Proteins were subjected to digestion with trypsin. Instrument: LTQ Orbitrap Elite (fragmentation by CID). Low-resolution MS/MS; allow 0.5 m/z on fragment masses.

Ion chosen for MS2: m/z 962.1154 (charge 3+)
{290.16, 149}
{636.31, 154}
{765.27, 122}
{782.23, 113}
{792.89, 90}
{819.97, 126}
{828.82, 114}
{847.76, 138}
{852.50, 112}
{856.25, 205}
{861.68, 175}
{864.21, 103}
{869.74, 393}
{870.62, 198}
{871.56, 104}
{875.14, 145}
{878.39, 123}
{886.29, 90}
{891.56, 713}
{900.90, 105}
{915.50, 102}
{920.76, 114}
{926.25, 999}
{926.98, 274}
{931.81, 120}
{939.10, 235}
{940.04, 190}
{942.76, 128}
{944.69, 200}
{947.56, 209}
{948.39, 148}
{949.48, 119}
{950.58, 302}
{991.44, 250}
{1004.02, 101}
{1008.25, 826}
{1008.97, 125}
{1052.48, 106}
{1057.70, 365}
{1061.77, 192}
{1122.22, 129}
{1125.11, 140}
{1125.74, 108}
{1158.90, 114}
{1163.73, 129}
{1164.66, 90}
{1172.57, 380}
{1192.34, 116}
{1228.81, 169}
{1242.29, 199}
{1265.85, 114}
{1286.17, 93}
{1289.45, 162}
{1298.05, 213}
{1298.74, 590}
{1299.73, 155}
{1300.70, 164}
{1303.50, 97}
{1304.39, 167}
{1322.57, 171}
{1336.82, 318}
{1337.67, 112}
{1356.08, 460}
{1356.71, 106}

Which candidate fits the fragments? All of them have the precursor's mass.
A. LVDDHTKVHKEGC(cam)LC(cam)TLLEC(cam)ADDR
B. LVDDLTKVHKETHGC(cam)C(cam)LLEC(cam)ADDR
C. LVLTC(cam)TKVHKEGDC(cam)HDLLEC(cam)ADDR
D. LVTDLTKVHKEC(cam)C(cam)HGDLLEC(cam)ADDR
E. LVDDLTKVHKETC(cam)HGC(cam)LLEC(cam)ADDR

Best fit: D

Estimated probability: 0.99
Annotated peaks: y2 +DR at 290.16, y5 +C(cam)AD at 636.31, y6 +E at 765.27, y7 +L at 878.39, y8 +L at 991.44, y11 +HGD at 1300.70, y16^2 at 1008.25, y17^2 +V at 1057.70, y20^2 +LTK at 1228.81, y21^2 +D at 1286.17, y22^2 +T at 1336.82, y22^3 at 891.56, b13^2 at 792.89, b14^2 +H at 861.68, b16^2 +GD at 947.56, b17^2 +L at 1004.02, b19^2 +LE at 1125.11, b22^2 +C(cam)AD at 1298.05, b23^2 +D at 1356.08, b8-18 or b14-18^2 at 852.50